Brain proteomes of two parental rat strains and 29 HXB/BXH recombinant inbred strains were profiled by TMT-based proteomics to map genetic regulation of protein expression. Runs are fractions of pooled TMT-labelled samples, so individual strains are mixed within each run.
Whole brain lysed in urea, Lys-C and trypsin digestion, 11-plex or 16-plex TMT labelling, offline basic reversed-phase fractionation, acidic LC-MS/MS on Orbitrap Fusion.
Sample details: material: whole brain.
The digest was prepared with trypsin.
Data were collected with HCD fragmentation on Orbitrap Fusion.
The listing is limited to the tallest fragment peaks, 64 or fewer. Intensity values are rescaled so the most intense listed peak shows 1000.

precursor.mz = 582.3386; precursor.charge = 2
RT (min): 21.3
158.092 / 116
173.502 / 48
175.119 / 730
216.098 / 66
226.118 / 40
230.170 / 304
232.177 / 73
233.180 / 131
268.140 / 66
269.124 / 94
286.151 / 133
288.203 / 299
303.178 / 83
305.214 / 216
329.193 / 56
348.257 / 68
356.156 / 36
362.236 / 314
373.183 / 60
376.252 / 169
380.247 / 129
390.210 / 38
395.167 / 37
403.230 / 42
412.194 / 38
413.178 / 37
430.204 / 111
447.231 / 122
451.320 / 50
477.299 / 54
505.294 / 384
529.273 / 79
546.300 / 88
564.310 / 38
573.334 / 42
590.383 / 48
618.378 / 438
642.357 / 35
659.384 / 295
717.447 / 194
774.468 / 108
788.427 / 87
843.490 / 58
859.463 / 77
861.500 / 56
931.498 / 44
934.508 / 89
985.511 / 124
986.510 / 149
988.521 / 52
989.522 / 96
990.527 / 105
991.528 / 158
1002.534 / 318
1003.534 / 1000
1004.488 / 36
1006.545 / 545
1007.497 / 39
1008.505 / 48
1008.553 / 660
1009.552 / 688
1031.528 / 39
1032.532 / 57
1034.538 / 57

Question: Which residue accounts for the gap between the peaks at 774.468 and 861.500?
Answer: For a gap of 87.032, the match is serine (S), with residue mass 87.032.

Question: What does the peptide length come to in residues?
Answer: 8 residues in total.

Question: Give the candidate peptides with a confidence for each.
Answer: [+304.2071]-AEIVGSQR
Reliability: 0.99

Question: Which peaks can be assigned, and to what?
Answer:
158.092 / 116 y(1)-17
173.502 / 48 ?
175.119 / 730 y(1)
216.098 / 66 ?
226.118 / 40 ?
230.170 / 304 ?
232.177 / 73 ?
233.180 / 131 ?
268.140 / 66 ?
269.124 / 94 ?
286.151 / 133 y(2)-17
288.203 / 299 ?
303.178 / 83 y(2)
305.214 / 216 tag ion
329.193 / 56 ?
348.257 / 68 a(1)
356.156 / 36 ?
362.236 / 314 ?
373.183 / 60 y(3)-17
376.252 / 169 b(1)
380.247 / 129 ?
390.210 / 38 y(3)
395.167 / 37 ?
403.230 / 42 ?
412.194 / 38 ?
413.178 / 37 ?
430.204 / 111 y(4)-17
447.231 / 122 y(4)
451.320 / 50 ?
477.299 / 54 a(2)
505.294 / 384 b(2)
529.273 / 79 y(5)-17
546.300 / 88 y(5)
564.310 / 38 ?
573.334 / 42 p-18^2
590.383 / 48 a(3)
618.378 / 438 b(3)
642.357 / 35 y(6)-17
659.384 / 295 y(6)
717.447 / 194 b(4)
774.468 / 108 b(5)
788.427 / 87 y(7)
843.490 / 58 b(6)-18
859.463 / 77 ?
861.500 / 56 b(6)
931.498 / 44 ?
934.508 / 89 ?
985.511 / 124 ?
986.510 / 149 ?
988.521 / 52 ?
989.522 / 96 ?
990.527 / 105 ?
991.528 / 158 ?
1002.534 / 318 ?
1003.534 / 1000 ?
1004.488 / 36 ?
1006.545 / 545 ?
1007.497 / 39 ?
1008.505 / 48 ?
1008.553 / 660 ?
1009.552 / 688 ?
1031.528 / 39 ?
1032.532 / 57 ?
1034.538 / 57 ?

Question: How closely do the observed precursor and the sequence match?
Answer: Calculated m/z: 582.3388; error: -0.4 ppm.

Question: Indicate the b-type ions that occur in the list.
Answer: b1, b2, b3, b4, b5 and b6.